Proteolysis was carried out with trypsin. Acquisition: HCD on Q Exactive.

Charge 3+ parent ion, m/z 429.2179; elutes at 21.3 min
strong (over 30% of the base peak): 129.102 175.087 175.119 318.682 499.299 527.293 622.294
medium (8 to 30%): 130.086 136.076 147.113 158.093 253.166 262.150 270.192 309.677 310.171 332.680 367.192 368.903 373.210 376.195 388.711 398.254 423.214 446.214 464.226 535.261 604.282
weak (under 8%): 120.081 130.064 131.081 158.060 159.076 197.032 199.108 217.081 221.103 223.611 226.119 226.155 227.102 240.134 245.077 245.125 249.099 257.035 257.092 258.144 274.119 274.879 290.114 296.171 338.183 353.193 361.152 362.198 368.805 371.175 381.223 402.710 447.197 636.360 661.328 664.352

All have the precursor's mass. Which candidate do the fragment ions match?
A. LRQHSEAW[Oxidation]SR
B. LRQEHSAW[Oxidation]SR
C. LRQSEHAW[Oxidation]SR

B, that is, LRQEHSAW[Oxidation]SR.

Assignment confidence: very likely
What each peak is:
m/z 175.119: y1
m/z 262.150: y2
m/z 464.226: y3
m/z 535.261: y4
m/z 622.294: y5
m/z 270.192: b2
m/z 398.254: b3
m/z 527.293: b4
m/z 664.352: b5
m/z 332.680: b5^2+
m/z 376.195: b6^2+
m/z 158.093: y1-17
m/z 245.125: y2-17
m/z 446.214: y3-18
m/z 447.197: y3-17
m/z 223.611: y3-18^2+
m/z 604.282: y5-18
m/z 371.175: y6-18^2+
m/z 253.166: b2-17
m/z 381.223: b3-17
m/z 367.192: b6-18^2+
m/z 402.710: b7-18^2+
m/z 499.299: a4
m/z 636.360: a5
m/z 423.214: parent-18^3+
m/z 131.081: internal SA-28
m/z 159.076: internal SA
m/z 274.119: internal AW[Oxidation]
m/z 290.114: internal W[Oxidation]S
m/z 361.152: internal SAW[Oxidation]